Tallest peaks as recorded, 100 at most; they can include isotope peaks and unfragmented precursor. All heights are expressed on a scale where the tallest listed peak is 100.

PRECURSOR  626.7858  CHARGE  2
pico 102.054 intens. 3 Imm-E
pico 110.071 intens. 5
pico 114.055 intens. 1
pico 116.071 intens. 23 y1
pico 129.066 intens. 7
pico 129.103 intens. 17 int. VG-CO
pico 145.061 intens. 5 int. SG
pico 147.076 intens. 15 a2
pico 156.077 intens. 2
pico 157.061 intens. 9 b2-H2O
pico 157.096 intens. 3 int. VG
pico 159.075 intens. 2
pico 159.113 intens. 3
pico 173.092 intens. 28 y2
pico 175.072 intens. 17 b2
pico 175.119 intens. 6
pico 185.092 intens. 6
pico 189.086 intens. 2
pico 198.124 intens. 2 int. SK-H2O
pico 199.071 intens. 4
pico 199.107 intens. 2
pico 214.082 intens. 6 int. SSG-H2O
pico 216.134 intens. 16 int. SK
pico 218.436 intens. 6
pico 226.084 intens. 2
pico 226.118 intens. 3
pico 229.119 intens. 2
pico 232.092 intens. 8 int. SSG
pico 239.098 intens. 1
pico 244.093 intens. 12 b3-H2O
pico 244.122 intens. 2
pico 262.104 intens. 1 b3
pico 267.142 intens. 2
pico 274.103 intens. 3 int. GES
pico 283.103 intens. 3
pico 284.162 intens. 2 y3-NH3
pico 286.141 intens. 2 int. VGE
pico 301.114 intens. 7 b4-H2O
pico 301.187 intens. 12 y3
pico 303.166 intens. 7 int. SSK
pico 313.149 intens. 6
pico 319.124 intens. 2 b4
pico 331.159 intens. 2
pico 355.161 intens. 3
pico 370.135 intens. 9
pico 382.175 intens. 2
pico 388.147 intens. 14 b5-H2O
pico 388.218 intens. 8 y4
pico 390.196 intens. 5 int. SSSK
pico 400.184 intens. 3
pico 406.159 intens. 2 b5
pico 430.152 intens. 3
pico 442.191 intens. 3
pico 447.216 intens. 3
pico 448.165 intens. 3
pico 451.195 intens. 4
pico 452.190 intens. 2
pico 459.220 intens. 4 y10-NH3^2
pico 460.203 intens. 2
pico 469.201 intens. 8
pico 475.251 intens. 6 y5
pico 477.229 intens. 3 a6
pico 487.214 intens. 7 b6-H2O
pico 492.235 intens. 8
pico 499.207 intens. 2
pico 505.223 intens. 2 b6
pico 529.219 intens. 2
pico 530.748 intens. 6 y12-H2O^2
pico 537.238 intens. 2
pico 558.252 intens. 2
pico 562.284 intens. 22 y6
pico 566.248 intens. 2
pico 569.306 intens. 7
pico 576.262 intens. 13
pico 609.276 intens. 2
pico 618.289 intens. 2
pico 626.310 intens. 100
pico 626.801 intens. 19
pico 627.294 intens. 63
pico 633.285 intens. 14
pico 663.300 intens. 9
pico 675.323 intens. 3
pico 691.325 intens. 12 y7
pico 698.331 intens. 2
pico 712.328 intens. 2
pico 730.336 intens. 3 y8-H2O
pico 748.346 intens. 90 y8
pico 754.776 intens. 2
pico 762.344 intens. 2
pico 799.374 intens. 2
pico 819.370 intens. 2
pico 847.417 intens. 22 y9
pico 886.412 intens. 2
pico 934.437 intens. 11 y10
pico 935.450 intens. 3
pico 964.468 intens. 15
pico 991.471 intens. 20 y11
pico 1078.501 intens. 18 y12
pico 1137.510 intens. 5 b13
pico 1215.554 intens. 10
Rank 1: SSSGSVGESSSKGP (prob. 99%)
Mods: none | Formula: C48H81N15O24 | Theoretical neutral mass: 1251.5579 Da | Intensity explained: 53% | Source protein: Keratin, type I cytoskeletal 10 (KRT10, P13645) | Protein positions: 569-582 | Protein's organism: Homo sapiens | Order not shown by the fragments: none

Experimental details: Species sampled: Homo sapiens. Recorded for this sample: extract: MHC class I immunoprecipitated peptides. Peptides analyzed as is, no protease digest. Measured on orbitrap.